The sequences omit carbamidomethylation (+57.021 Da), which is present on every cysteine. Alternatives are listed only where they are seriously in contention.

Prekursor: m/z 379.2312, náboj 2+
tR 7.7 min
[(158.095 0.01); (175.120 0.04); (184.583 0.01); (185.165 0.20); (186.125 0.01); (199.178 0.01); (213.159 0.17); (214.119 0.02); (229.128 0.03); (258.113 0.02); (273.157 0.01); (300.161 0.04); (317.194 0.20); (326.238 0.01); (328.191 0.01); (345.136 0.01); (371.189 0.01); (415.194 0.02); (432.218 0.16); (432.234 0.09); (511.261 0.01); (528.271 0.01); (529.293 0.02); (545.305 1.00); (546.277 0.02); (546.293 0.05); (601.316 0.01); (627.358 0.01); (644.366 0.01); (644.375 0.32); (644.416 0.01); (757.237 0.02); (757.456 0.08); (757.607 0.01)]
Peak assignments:
mz,ion
175.12,y1
317.19,y3
432.22,y4
545.31,y5
273.16,y5++
644.38,y6
213.16,b2
326.24,b3
158.10,y1-NH3
229.13,y2-NH3
300.16,y3-NH3
415.19,y4-NH3
528.27,y5-NH3
627.36,y6-NH3
185.17,a2
757.46,precursor
Peptide matches:
  IVLDAAR	near certain
Formula: C33H60N10O10; Calculated monoisotopic mass: 756.4494 Da; Error: -2.0 ppm; Explained intensity: 86%; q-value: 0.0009; Measured neutral mass: 756.448 Da; Order taken from the database: none

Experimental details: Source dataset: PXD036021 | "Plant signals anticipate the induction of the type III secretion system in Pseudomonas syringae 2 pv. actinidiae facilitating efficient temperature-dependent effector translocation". organism=Pseudomonas syringae. Secretome of Pseudomonas syringae pv. actinidiae biovar 3 was compared after 24 h in hrp-inducing minimal medium with or without kiwifruit or tomato leaf extract. The study asks how plant signals and temperature affect type III secretion and protein secretion. Protease: trypsin. MS instrument: TripleTOF 5600.